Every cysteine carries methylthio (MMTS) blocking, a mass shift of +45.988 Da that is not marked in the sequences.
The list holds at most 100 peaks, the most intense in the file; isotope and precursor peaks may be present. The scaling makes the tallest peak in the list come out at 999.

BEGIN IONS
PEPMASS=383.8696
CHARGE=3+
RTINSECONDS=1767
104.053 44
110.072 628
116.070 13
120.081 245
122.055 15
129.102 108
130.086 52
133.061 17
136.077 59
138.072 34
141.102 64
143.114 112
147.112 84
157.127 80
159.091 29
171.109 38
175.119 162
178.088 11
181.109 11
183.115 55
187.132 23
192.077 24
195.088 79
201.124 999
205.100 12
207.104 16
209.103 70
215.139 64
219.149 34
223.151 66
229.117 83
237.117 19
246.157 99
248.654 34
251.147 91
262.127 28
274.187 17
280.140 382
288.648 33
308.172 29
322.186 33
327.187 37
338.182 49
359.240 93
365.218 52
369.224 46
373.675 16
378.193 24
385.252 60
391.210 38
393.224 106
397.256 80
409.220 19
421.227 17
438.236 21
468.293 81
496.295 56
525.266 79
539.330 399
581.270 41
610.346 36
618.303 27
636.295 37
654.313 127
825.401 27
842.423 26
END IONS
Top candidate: HGITMNHIAR
Posterior probability: 0.99
Modifications: none
Chemical formula: C48H80N18O13S
Theoretical neutral mass: 1148.5873 Da
Mass error: -0.3 ppm
Explained intensity: 29%
Backbone bonds with an ion: 9 of 9
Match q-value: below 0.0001
Taxon: Gallus gallus
Order not shown by the fragments: none
Peak labels: 104.053 imm. M | 110.072 imm. H | 175.119 y1 | 195.088 b2 | 246.157 y2 | 248.654 y4++ | 308.172 b3 | 322.186 internal HIA | 338.182 y9+++ | 359.240 y3 | 378.193 prec-NH3+++ | 391.210 b4-H2O | 409.220 b4 | 496.295 y4 | 610.346 y5 | 636.295 b6-H2O | 654.313 b6 | 825.401 y7-NH3 | 842.423 y7

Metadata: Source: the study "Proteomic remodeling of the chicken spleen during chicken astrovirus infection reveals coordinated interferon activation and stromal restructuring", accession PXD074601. The sample was obtained from Gallus gallus. Sample details: strain: specific-pathogen-free White Leghorn; material: spleen; time: 4 days post-infection. Cleaved with trypsin. Instrument for these spectra: Q Exactive.